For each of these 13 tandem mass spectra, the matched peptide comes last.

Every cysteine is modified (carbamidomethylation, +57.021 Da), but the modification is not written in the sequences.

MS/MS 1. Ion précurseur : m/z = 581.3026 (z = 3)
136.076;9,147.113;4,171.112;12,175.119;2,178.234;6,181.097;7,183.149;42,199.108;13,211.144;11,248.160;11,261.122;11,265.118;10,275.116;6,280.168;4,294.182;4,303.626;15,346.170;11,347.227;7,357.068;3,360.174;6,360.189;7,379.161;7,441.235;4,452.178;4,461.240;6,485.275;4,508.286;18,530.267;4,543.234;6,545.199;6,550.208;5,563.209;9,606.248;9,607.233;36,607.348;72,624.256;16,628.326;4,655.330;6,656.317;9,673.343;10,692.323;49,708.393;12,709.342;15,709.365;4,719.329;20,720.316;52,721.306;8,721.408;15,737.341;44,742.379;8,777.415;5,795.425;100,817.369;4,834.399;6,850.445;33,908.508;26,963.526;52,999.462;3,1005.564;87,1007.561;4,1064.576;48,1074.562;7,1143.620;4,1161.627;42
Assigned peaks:
- y1 +K, 147.11
- y2 +T, 248.16
- y3 +V, 347.23
- y5 +PY, 607.35
- y6 +T, 708.39
- y7 +S, 795.43
- y8 +I, 908.51
- y9 +P, 1005.56
- b6, 624.26
- b7 +L, 737.34
- b8 +P, 834.40
- y7-H2O, 777.42
- b5-NH3, 550.21
- b5-H2O^2, 275.12
- b6-H2O, 606.25
- b6-NH3, 607.23
- b6-H2O^2, 303.63
- b7-CH4SO, 673.34
- b7-H2O, 719.33
- b7-NH3, 720.32
- b8-NH3, 817.37
- a7, 709.34
- internal GL, 171.11
- internal TP-H2O, 181.10
- internal LP-CO, 183.15
- internal TP, 199.11
- internal LP, 211.14
- internal PY, 261.12
- internal PYV, 360.19
- internal TPYV, 461.24
- immonium Y, 136.08
Peptide call: QGPM(ox)HGLPISTPYVTK (confident, 99%)
Modified residues: oxidation on M4

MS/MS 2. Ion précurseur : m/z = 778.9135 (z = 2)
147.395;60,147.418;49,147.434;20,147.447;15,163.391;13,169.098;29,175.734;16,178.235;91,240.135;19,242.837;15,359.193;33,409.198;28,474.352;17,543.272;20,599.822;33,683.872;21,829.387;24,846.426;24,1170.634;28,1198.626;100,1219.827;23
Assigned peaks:
- y4, 359.19
- b3 +RHD, 409.20
- b7, 846.43
- b10^2 +APA, 543.27
- b11 +L, 1198.63
- b11^2, 599.82
- b13^2 +PA, 683.87
- b7-NH3, 829.39
- internal AP, 169.10
- internal APA, 240.14
Peptide call: RHDKPPDAPALPAAT (fairly confident, 90%)
Modified residues: none | Taxon: Trichoplusia ni

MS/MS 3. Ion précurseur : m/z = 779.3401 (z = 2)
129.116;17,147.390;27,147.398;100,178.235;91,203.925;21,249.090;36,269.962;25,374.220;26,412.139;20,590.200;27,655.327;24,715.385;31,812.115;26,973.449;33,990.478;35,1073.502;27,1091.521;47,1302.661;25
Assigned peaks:
- y4, 374.22
- y9, 990.48
- y10 +T, 1091.52
- b2 +M(ox)T, 249.09
- y9-NH3, 973.45
- y10-H2O, 1073.50
Peptide call: M(ox)TAM(ox)TQEEMVAGAR (fairly confident, 90%)
Modified residues: oxidation on M1 and oxidation on M4

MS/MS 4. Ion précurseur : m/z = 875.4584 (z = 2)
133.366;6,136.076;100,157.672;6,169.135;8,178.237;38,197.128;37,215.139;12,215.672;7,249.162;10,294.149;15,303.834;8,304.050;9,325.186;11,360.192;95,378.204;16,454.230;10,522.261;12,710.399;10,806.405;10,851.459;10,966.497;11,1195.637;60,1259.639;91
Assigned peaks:
- y2 +M(ox)K, 294.15
- y4 +ID, 522.26
- y7 +NGI, 806.41
- y11, 1259.64
- b2 +IT, 215.14
- b3 +Y, 378.20
- y11-CH4SO, 1195.64
- b2-H2O, 197.13
- b3-H2O, 360.19
- internal PVQ, 325.19
- internal PVQE, 454.23
- immonium Y, 136.08
Peptide call: ITYLPVQENGIIDM(ox)K (fairly confident, 90%)
Modified residues: oxidation on M14 | Taxon: Trichoplusia ni

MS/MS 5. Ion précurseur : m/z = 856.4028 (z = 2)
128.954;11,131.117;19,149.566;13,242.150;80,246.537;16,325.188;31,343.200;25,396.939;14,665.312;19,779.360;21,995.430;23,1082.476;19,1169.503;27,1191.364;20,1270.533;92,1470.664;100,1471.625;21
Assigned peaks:
- y6, 665.31
- y7 +N, 779.36
- y9 +TD, 995.43
- y10 +S, 1082.48
- y11 +S, 1169.50
- y12 +T, 1270.53
- y14 +TV, 1470.66
- b2 +IQ, 242.15
- b3 +T, 343.20
- b3-H2O, 325.19
Peptide call: IQTVTSSTDNNTDSTK (confident, 99%)
Modified residues: none | Taxon: Trichoplusia ni

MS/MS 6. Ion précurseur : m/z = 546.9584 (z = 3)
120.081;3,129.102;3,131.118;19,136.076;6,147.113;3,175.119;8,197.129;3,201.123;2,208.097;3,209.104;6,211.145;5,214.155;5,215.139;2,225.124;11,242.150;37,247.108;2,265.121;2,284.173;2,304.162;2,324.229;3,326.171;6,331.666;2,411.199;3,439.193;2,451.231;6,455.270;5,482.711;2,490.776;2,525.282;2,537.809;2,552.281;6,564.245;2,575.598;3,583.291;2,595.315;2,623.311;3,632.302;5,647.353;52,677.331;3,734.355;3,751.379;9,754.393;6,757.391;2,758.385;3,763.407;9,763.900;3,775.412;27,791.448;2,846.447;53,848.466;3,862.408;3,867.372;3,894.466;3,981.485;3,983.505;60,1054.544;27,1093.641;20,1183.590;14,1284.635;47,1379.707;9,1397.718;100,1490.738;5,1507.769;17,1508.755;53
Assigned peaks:
- y1 +R, 175.12
- y2 +E, 304.16
- y3 +F, 451.23
- y5 +PV, 647.35
- y6 +Q, 775.41
- y7 +A, 846.45
- y8 +H, 983.51
- y9 +A, 1054.54
- y10 +E, 1183.59
- y11 +T, 1284.64
- y12 +L, 1397.72
- b2 +LQ, 242.15
- y6-NH3, 758.39
- y10-H2O^2, 583.29
- y12-H2O, 1379.71
- y13-H2O, 1507.77
- y13-NH3, 1508.76
- y13-H2O^2, 754.39
- b2-NH3, 225.12
- a2, 214.16
- internal PV, 197.13
- internal AH, 209.10
- internal LT, 215.14
- internal TEAH, 439.19
- immonium F, 120.08
Peptide call: LQLTEAHAQPVFER (confident, 99%)
Modified residues: none | Taxon: Trichoplusia ni

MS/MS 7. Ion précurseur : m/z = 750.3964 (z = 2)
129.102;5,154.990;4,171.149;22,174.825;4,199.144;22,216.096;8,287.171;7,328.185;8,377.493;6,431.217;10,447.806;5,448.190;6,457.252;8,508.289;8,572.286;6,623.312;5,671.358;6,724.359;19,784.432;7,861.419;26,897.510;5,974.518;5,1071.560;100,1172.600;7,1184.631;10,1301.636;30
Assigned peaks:
- y4, 508.29
- y5 +D, 623.31
- y6 +T, 724.36
- y7 +H, 861.42
- y7^2, 431.22
- y8 +I, 974.52
- y9 +P, 1071.56
- y10 +T, 1172.60
- y11 +E, 1301.64
- b2 +VV, 199.14
- b3 +E, 328.19
- a2, 171.15
Peptide call: VVETPIHTDVSFR (confident, 99%)
Modified residues: none | Taxon: Trichoplusia ni

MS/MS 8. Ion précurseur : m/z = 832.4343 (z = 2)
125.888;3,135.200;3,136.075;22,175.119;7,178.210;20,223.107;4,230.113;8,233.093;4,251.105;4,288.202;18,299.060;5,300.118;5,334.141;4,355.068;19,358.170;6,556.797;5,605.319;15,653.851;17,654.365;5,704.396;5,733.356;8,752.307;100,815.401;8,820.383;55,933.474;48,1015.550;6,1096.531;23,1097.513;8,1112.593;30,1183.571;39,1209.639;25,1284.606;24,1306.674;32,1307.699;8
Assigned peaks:
- y7, 704.40
- y10 +PVD, 1015.55
- y11 +P, 1112.59
- y11^2, 556.80
- y12 +P, 1209.64
- y12^2, 605.32
- y13 +P, 1306.67
- y13^2, 653.85
- b2 +TQ, 230.11
- b3 +Q, 358.17
Peptide call: TQQPPPPVDNSGIVSK (fairly confident, 90%)
Modified residues: none

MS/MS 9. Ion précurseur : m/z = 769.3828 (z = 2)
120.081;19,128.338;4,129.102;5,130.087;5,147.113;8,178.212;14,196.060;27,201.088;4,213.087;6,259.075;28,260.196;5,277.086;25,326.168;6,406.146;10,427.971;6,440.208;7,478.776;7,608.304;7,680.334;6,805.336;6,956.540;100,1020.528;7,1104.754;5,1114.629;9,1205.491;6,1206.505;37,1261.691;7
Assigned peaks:
- y1 +K, 147.11
- y2 +I, 260.20
- y9, 956.54
- y9^2, 478.78
- y11 +GT, 1114.63
- y12 +F, 1261.69
- b2 +EM(ox), 277.09
- y1-H2O, 129.10
- y1-NH3, 130.09
- b2-CH4SO, 213.09
- b2-H2O, 259.08
- b3-H2O, 406.15
- immonium F, 120.08
Peptide call: EM(ox)FGTPVENSVAIK (fairly confident, 90%)
Modified residues: oxidation on M2 | Taxon: Trichoplusia ni

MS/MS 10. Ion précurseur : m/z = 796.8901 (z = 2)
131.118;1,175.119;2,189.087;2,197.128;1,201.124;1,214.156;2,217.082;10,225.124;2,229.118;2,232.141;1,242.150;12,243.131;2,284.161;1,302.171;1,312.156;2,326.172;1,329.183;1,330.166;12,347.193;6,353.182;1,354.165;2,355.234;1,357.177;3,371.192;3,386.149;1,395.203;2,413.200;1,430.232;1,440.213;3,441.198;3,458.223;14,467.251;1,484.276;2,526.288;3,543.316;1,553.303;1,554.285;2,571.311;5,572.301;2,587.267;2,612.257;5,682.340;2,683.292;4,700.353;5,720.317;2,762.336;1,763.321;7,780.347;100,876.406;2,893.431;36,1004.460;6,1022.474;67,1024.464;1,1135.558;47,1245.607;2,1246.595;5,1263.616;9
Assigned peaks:
- y1 +R, 175.12
- y2 +G, 232.14
- y3 +Y, 395.20
- y5 +GC, 612.26
- y6 +A, 683.29
- y7 +P, 780.35
- y8 +L, 893.43
- y9 +E, 1022.47
- y10 +I, 1135.56
- y11 +Q, 1263.62
- b2 +TD, 217.08
- b3 +L, 330.17
- b4 +Q, 458.22
- b5 +I, 571.31
- b6 +E, 700.35
- y7-NH3, 763.32
- y8-NH3, 876.41
- y9-H2O, 1004.46
- y11-H2O, 1245.61
- y11-NH3, 1246.60
- b3-H2O, 312.16
- b4-H2O, 440.21
- b4-NH3, 441.20
- b5-H2O, 553.30
- b5-NH3, 554.29
- b6-H2O, 682.34
- a2, 189.09
- a3, 302.17
- a4, 430.23
- a5, 543.32
- internal DL-CO, 201.12
- internal LQ-CO, 214.16
- internal DL, 229.12
- internal LQ, 242.15
- internal QIE-H2O, 353.18
- internal LQI, 355.23
- internal DLQ, 357.18
- internal QIE, 371.19
- internal PAGC, 386.15
- internal LQIE, 484.28
Peptide call: TDLQIELPAGCYGR (confident, 99%)
Modified residues: only the fixed ones | Taxon: Trichoplusia ni

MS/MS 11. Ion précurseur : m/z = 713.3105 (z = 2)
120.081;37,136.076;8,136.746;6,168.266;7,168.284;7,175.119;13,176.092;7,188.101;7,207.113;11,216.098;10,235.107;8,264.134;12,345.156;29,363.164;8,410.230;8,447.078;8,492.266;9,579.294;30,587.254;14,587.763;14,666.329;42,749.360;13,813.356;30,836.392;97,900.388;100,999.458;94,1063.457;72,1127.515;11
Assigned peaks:
- y1 +R, 175.12
- y4 +SVM, 492.27
- y5 +S, 579.29
- y6 +S, 666.33
- y7 +M(ox), 813.36
- y8 +S, 900.39
- y9 +Y, 1063.46
- b2 +FS, 235.11
- b3 +Q, 363.16
- y7-CH4SO, 749.36
- y8-CH4SO, 836.39
- y9-CH4SO, 999.46
- y10-CH4SO, 1127.52
- y10-H2O^2, 587.25
- b3-H2O, 345.16
- a2, 207.11
- internal SQ-CO, 188.10
- internal SQ, 216.10
- immonium F, 120.08
- immonium Y, 136.08
Peptide call: FSQYSM(ox)SSSVMR (confident, 99%)
Modified residues: oxidation on M6

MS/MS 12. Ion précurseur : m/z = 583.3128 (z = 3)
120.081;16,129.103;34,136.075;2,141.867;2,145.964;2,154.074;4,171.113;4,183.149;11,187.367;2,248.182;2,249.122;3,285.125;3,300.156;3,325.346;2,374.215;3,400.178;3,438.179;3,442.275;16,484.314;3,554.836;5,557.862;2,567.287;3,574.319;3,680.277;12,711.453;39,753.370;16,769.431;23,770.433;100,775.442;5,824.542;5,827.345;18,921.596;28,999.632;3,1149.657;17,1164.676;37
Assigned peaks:
- y4, 442.28
- y7 +GVL, 711.45
- y8 +I, 824.54
- y9 +P, 921.60
- b4, 438.18
- b6 +NQ, 680.28
- b7 +F, 827.35
- immonium F, 120.08
Peptide call: NDHANQFPIGVLPLGR (fairly confident, 90%)
Modified residues: none | Taxon: Trichoplusia ni

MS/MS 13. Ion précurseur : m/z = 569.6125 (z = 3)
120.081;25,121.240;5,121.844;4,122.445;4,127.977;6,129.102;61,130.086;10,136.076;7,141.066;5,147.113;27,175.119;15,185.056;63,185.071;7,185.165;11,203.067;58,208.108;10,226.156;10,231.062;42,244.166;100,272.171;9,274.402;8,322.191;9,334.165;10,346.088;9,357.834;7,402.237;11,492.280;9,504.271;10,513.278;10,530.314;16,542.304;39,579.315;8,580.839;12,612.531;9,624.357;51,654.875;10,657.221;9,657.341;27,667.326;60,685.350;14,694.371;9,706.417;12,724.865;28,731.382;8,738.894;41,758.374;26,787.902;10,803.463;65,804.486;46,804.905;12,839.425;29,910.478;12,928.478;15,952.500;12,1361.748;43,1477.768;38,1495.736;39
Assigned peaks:
- y1 +K, 147.11
- y2 +P, 244.17
- y4 +TF, 492.28
- y6 +TL, 706.42
- y7 +P, 803.46
- y7^2, 402.24
- y10^2 +GAK, 530.31
- y11^2 +T, 580.84
- y12^2 +S, 624.36
- y13 +N, 1361.75
- y14^2 +D, 738.89
- b2 +DD, 231.06
- b3 +D, 346.09
- y1-H2O, 129.10
- y1-NH3, 130.09
- y2-H2O, 226.16
- a2, 203.07
- immonium F, 120.08
Peptide call: DDDNSTGAKPTLTFPK (confident, 99%)
Modified residues: none | Taxon: Trichoplusia ni

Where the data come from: Species listed for the study: Spodoptera frugiperda and Trichoplusia ni. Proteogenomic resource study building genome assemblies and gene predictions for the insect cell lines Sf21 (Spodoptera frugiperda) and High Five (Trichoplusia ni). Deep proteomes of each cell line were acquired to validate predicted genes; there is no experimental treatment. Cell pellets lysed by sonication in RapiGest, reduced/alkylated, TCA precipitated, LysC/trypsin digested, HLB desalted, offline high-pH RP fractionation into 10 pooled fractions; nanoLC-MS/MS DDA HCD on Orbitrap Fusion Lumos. The digest was prepared with trypsin. Fragment m/z values are singly charged equivalents where a charge could be assigned, and as recorded otherwise.